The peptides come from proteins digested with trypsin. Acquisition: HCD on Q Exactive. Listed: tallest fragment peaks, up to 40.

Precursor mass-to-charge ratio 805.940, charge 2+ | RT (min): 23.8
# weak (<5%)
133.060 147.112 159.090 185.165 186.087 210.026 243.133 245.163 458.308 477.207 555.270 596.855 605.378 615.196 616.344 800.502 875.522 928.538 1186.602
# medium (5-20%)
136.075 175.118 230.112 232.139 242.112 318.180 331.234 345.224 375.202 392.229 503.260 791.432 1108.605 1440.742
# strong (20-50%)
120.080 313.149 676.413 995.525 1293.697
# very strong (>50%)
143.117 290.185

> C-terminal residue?
Arginine, written R.

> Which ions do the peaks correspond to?
175.118 is y1 +R; 232.139 is y2 +G; 345.224 is y3 +I; 458.308 is y4 +I; 605.378 is y5 +F; 676.413 is y6 +A; 791.432 is y7 +D; 995.525 is y9 +GF; 1108.605 is y10 +L; 1293.697 is y12 +GQ; 1440.742 is y13 +F; 318.180 is b2 +[Carbamidomethyl]-IF; 375.202 is b3 +G; 503.260 is b4 +Q; 616.344 is b5 +L; 143.117 is a1; 290.185 is a2; 186.087 is int(GQ); 120.080 is F immonium

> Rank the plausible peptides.
[Carbamidomethyl]-IFGQLGFDAFIIGR
Probability: 0.85
Other candidates: -

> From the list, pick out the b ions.
b2, b3, b4 and b5.